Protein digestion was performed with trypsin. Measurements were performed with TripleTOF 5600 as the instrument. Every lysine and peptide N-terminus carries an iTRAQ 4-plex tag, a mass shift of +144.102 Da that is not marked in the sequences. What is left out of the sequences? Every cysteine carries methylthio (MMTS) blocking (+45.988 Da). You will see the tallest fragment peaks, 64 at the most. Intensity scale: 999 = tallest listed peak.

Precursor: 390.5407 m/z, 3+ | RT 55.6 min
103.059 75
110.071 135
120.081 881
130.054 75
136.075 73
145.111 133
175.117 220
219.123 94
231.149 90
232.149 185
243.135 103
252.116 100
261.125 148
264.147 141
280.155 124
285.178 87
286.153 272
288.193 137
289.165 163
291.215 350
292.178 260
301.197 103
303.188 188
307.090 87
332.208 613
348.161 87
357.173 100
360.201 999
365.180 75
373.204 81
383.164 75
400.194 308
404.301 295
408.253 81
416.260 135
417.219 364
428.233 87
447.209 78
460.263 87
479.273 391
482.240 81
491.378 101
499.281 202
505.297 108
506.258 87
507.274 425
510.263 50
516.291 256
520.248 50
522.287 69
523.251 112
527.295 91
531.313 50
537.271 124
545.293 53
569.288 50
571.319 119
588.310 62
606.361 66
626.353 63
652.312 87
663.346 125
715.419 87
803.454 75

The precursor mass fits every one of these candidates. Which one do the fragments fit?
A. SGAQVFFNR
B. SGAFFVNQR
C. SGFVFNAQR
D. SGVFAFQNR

B
The b and y ions that match come to 3 for A, 7 for B, 2 for C and 3 for D.

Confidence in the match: 99%
Matched peaks:
- imm F, 120.081
- cleaved tag, 145.111
- y1, 175.117
- y2-NH3, 286.153
- b2, 289.165
- a3, 332.208
- b3, 360.201
- y3-NH3, 400.194
- y3, 417.219
- a4, 479.273
- b4, 507.274
- y4, 516.291
- y5, 663.346